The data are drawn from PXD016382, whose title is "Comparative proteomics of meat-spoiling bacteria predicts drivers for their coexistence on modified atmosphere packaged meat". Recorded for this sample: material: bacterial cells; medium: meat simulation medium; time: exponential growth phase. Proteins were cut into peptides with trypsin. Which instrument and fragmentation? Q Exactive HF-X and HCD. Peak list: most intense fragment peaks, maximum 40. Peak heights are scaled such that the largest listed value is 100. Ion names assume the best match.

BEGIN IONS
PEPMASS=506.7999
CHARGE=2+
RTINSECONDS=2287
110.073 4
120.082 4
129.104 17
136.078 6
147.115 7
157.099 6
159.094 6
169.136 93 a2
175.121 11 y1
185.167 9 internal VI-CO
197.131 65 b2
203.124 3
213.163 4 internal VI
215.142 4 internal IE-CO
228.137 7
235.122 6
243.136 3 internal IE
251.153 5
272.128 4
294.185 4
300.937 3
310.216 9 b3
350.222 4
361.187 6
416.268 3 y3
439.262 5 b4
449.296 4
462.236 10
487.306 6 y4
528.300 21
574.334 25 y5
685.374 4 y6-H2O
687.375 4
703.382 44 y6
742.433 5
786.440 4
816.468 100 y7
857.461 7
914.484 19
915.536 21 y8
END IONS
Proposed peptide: PVIESAIQR [0.99]
Modifications: none; Molecular formula: C44H77N13O14; Bonds covered: 7 of 8; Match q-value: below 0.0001; Source protein: Small ribosomal subunit protein bS20 (rpsT, A0AB35G214); Organism: Leuconostoc gelidum; Stretches of unproven order: I7-Q8
Likely interfering peptide: VGDTLPHFK (2+, m/z 507.28): y1 147.115, b2 157.099, b3 272.128, y2 294.185, y4 528.300, y6 742.433, y7 857.461, y8 914.484